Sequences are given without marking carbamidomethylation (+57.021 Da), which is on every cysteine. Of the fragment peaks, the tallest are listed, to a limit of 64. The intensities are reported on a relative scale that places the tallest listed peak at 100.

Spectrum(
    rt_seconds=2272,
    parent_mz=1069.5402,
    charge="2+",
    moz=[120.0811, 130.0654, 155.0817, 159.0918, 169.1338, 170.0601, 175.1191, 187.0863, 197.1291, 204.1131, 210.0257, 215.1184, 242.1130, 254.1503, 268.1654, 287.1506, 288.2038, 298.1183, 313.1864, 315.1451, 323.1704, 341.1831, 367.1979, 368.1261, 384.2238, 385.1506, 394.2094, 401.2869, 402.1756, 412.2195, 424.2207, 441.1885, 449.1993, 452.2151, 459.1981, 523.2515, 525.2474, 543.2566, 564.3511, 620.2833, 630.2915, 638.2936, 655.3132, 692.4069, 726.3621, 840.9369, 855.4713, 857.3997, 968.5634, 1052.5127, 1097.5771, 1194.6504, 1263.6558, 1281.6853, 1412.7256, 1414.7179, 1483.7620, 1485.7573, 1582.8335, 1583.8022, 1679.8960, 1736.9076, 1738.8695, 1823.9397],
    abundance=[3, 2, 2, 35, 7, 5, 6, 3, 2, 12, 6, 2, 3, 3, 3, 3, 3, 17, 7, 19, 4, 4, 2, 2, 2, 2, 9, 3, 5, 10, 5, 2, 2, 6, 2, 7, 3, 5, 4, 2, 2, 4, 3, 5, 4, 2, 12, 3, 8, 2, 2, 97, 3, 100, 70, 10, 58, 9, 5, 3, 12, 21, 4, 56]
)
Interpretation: WQSGPVAMSPELYQYLLR (prob. 0.99)
Modified residues: none
Precursor mass error: -0.4 ppm
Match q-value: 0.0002
Protein match: CatecholO-methyltransferase domain containing protein 1, putative (ACA1_278110, L8H6V4)
Organism: Acanthamoeba castellanii
Assignments: 155.0817 is internal-GP, 159.0918 is imm W, 169.1338 is internal-PV-CO, 175.1191 is y1, 197.1291 is internal-PV, 242.1130 is internal-SGP, 254.1503 is internal-GPV, 268.1654 is internal-PVA, 287.1506 is a2, 288.2038 is y2, 298.1183 is b2-NH3, 315.1451 is b2, 341.1831 is internal-SGPV, 385.1506 is b3-NH3, 401.2869 is y3, 402.1756 is b3, 441.1885 is b4-H2O, 459.1981 is b4, 564.3511 is y4, 638.2936 is b6-NH3, 655.3132 is b6, 692.4069 is y5, 726.3621 is b7, 855.4713 is y6, 857.3997 is b8, 968.5634 is y7, 1194.6504 is y9, 1281.6853 is y10, 1412.7256 is y11, 1483.7620 is y12, 1582.8335 is y13, 1679.8960 is y14, 1736.9076 is y15, 1823.9397 is y16

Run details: Biological source: Acanthamoeba castellanii str. Neff. Conditions of this sample: strain: Neff; material: purified mature cyst walls. Peptides were produced with trypsin as the protease.